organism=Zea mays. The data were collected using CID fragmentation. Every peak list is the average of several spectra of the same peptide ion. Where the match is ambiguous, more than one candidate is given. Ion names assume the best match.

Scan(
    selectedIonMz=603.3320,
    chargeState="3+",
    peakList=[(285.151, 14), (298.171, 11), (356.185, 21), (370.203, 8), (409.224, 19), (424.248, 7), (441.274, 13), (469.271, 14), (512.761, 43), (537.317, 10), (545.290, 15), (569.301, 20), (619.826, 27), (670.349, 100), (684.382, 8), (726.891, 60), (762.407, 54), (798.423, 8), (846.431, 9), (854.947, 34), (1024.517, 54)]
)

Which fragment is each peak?
285.151: b3 | 356.185: b4 | 370.203: internal GQAI | 409.224: y3 | 441.274: a5 | 469.271: b5 | 512.761: y8^2 | 537.317: y4 | 569.301: y9^2 | 619.826: y10^2 | 670.349: y11^2 | 684.382: y5 | 726.891: y12^2 | 762.407: y13^2 | 798.423: y6 | 846.431: y15-17^2 | 854.947: y15^2 | 1024.517: y8

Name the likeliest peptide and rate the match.
  VGQAITTLPENFKPHR (prob. 0.99)

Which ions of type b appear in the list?
b3, b4 and b5.